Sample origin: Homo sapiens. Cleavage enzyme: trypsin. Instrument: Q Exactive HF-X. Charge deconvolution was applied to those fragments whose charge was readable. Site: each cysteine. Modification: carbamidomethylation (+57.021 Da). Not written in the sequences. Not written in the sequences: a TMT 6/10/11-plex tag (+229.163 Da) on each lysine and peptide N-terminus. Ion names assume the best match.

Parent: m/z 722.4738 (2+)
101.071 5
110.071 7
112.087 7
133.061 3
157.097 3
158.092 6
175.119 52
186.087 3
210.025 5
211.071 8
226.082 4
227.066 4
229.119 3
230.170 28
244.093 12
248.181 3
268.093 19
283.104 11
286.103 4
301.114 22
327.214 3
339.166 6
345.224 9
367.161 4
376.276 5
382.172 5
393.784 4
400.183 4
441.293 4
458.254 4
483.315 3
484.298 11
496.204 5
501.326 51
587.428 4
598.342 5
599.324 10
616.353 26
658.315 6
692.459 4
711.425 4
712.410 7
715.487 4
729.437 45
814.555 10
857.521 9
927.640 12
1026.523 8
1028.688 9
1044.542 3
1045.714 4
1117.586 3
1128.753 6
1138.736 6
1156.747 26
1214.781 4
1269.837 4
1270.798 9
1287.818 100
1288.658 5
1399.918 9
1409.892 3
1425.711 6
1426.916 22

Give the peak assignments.
175.119 → y1 +R
857.521 → y8
587.428 → b1 +K
715.487 → b3 +GA
814.555 → b4 +V
927.640 → b5 +I
1028.688 → b6 +T
1156.747 → b7 +Q
1269.837 → b8 +I
158.092 → y1-NH3
1138.736 → b7-H2O
1128.753 → a7
101.071 → imm Q
112.087 → imm R-NH3
230.170 → whole tag

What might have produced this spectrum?
1. KGAVITQIR (high)

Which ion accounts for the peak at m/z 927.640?
The ion b5 accounts for m/z 927.640: the first 5 residues (KGAVI), charge 1+.

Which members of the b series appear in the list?
b1, b3, b4, b5, b6, b7 and b8.

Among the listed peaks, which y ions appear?
y1 and y8.

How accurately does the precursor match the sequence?
Calc. m/z 722.4742, error -0.6 ppm.